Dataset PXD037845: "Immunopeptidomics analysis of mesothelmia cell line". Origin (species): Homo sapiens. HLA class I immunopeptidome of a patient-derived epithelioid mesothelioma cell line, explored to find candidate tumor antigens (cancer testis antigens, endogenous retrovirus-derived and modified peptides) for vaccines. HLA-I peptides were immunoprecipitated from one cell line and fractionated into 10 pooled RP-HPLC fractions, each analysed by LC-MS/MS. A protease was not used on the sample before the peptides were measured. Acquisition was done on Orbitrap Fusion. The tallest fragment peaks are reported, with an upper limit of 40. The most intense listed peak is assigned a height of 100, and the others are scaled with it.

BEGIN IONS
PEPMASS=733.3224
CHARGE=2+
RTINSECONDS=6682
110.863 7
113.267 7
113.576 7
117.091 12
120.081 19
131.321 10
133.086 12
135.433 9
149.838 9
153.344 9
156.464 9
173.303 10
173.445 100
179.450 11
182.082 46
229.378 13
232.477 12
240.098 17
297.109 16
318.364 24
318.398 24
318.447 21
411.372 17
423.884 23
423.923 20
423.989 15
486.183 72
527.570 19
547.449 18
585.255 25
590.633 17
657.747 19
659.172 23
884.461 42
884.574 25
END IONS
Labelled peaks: y1 +Y 182.082, y2 +D 297.109, b4 486.183, b5 +V 585.255
Peptide: [+42.0106]-AEQDVENDLLDY
Confidence: probable, 90%
Alternative assignments: none
Modifications: acetylation on the N-terminus
Monoisotopic mass: 1464.6256 Da
Error: +3.1 ppm
Intensity explained: 22%
Cleavages seen: 4 of 11
From protein: ATP-dependent RNA helicase DDX39A (DDX39A, O00148)
Position in protein: 2-13
Neutral mass: 1464.630 Da